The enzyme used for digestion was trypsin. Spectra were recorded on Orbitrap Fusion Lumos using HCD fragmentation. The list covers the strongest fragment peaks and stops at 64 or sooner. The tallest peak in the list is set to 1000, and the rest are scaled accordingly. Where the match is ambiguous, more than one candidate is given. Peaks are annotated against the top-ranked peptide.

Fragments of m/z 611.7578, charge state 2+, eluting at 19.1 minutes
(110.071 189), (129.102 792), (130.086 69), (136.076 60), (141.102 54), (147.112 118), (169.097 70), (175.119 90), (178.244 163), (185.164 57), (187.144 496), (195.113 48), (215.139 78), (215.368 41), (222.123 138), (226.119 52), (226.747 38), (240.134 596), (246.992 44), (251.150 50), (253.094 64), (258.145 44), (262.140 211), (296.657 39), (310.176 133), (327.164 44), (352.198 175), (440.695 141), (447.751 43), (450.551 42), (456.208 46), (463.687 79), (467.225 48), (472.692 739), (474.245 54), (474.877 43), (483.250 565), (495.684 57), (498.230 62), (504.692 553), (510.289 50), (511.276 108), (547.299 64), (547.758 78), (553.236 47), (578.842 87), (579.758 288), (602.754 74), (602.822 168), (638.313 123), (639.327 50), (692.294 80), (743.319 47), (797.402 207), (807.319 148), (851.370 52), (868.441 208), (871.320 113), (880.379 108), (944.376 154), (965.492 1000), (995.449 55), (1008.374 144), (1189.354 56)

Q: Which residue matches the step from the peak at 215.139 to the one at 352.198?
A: The step is 137.059; histidine (H) has residue mass 137.059 and matches it.

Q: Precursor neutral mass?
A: 1221.501 Da. Working: subtract the proton mass 1.00728 from the m/z, then multiply by 2.

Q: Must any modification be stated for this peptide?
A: Yes - oxidation on M5 and oxidation on M6.

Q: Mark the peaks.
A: 147.11 -> y1+ | 262.14 -> y2+ | 871.32 -> y7+ | 1008.37 -> y8+ | 504.69 -> y8++ | 215.14 -> b2+ | 352.20 -> b3+ | 467.23 -> b4+ | 129.10 -> y1-H2O+ | 130.09 -> y1-NH3+ | 692.29 -> y6-CH4SO+ | 807.32 -> y7-CH4SO+ | 944.38 -> y8-CH4SO+ | 472.69 -> y8-CH4SO++ | 495.68 -> y8-H2O++ | 187.14 -> a2+ | 579.76 -> prec-CH4SO++ | 602.75 -> prec-H2O++ | 110.07 -> imm. H

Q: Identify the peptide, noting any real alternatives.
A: TIHDM[Oxidation]M[Oxidation]AEDK (99%)
Probably co-isolated: EKPAGTETVYK (2+, m/z 611.82): 258.15 -> b2+ | 310.18 -> y2+ | 510.29 -> y4+ | 797.40 -> y7+ | 868.44 -> y8+ | 965.49 -> y9+